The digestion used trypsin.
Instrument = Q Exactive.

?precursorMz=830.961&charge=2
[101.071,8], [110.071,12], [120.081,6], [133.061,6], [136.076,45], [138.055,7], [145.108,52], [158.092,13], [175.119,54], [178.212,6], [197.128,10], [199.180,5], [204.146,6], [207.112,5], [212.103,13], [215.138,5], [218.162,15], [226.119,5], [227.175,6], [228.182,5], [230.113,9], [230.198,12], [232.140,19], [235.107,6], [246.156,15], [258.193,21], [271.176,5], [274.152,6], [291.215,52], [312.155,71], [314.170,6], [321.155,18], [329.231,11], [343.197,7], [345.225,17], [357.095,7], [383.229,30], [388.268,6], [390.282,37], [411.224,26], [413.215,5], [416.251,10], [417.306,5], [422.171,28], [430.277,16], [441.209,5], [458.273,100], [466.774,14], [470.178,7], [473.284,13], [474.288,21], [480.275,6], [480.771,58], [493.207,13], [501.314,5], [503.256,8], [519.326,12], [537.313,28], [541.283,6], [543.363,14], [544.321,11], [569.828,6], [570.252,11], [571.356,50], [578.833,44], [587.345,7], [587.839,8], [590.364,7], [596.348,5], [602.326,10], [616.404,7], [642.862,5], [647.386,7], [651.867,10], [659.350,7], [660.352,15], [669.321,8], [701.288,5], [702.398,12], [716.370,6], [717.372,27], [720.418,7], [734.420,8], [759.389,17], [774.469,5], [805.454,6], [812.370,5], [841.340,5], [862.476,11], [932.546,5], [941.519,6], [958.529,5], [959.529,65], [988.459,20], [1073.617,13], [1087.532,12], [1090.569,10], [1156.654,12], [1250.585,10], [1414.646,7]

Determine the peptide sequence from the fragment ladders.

Converting the precursor at m/z 830.961 (2+) to neutral mass gives 1659.907 Da.

y ladder as read from the C-terminus, with water plus a proton (19.018) as the base:
y1 291.215: +272.197 = K(+144.10)
y2 390.282: +99.067 = V
y3 519.326: +129.044 = E
y4 590.364: +71.038 = A
y5 647.386: +57.022 = G
y6 734.420: +87.034 = S
y7 805.454: +71.034 = A
y8 862.476: +57.022 = G
y9 959.529: +97.053 = P
y10 1090.569: +131.040 = M
From the final y ion to the whole peptide (MH+): 570.35 = a gap, not read here

b series (read from the N-terminus; start 1.007, a proton):
b1 258.193: +257.186 = L/I with the terminal +144.10
b2 329.231: +71.038 = A
b3 458.273: +129.042 = E
b4 571.356: +113.083 = L/I
b5 702.398: +131.042 = M

Spectrum assigned to (+144.10)-IAELMPGASGAEVK(+144.10) (calc. 1659.911 Da). Caveat: nothing in these steps tells L from I.

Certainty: almost certain
Labelled peaks:
291.215,y1
390.282,y2
519.326,y3
590.364,y4
647.386,y5
734.420,y6
805.454,y7
862.476,y8
959.529,y9
1090.569,y10
602.326,y11++
258.193,b1
329.231,b2
458.273,b3
571.356,b4
702.398,b5
501.314,y3-H2O
941.519,y9-H2O
230.198,a1
430.277,a3
543.363,a4
226.119,int. PGA
314.170,int. AEL
441.209,int. PGASGA
145.108,tag ion